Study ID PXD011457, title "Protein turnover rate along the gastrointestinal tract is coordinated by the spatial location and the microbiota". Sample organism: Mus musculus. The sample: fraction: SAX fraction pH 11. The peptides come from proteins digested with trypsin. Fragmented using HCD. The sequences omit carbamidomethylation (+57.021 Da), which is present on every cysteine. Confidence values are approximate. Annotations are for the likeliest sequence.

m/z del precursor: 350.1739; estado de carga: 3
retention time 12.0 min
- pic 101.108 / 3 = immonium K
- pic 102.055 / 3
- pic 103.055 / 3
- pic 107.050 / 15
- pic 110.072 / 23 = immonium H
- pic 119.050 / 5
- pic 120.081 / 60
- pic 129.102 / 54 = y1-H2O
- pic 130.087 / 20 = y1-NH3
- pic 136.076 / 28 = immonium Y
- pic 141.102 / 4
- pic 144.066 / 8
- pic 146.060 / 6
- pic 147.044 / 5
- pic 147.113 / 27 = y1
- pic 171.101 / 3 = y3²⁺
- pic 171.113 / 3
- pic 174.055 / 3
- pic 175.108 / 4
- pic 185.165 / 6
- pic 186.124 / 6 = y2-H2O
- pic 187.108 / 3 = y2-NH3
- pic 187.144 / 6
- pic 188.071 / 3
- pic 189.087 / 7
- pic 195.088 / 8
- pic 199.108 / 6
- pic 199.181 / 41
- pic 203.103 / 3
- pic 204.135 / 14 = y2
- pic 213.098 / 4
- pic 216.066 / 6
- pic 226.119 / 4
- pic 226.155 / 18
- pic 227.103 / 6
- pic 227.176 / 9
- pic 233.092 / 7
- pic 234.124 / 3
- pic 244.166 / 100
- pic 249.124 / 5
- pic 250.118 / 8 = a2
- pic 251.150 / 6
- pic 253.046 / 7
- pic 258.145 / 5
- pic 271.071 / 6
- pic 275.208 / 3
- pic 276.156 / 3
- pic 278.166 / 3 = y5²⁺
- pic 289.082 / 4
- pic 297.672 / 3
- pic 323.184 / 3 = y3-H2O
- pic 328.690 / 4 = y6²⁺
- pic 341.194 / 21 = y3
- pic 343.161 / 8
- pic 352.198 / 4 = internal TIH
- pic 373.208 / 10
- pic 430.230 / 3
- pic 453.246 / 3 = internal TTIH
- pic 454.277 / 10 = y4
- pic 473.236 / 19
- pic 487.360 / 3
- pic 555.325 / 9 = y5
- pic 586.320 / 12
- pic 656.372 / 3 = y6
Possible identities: {"NYDTTIHGK": 0.99}
Molecular formula: C45H69N13O16; Calculated monoisotopic mass: 1047.4985 Da; Error: +1.3 ppm; Bonds covered: 6 of 8; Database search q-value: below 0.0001; Measured neutral mass: 1047.500 Da